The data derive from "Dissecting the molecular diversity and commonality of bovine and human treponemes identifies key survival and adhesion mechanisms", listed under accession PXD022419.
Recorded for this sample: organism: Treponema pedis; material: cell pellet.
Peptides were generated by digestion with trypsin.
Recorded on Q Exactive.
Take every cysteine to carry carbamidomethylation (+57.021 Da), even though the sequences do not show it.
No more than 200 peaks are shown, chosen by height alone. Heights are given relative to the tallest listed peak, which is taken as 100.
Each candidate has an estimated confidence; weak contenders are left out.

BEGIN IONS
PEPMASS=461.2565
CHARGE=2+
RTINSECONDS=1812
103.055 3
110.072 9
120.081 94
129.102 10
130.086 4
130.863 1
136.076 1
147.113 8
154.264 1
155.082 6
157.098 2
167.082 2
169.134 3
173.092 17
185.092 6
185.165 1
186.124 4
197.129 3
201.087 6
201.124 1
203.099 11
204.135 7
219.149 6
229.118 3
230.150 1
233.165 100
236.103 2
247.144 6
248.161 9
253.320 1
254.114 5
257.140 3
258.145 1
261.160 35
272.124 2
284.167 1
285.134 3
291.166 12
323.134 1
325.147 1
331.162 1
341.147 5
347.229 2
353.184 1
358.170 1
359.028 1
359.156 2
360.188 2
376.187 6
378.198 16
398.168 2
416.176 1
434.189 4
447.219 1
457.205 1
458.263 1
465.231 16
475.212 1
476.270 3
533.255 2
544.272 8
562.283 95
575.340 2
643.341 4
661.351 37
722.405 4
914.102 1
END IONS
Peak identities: 120.081 Imm-F, 129.102 y1-H2O, 130.086 y1-NH3, 147.113 y1, 157.098 internal PS-CO, 167.082 internal PS-H2O, 169.134 internal VP-CO, 185.092 internal PS, 186.124 y2-H2O, 197.129 internal VP, 204.135 y2, 233.165 a2, 254.114 internal PSS-H2O, 261.160 b2, 272.124 internal PSS, 291.166 y3, 359.156 internal PSSS, 360.188 y4-H2O, 378.198 y4, 416.176 internal PSSSG, 447.219 y5-H2O, 465.231 y5, 544.272 y6-H2O, 562.283 y6, 643.341 y7-H2O, 661.351 y7
Peptide candidates:
#1 FIVPSSSGK, 0.99
Theoretical neutral mass: 920.4967 Da | Share of listed intensity explained: 79% | Bonds covered: 7 of 8 | Protein: Lipoprotein (TPE_0850, S6A389) | Position in protein: 181-189 | Observed mass: 920.498 Da | Residues whose order the peaks leave open: F1-I2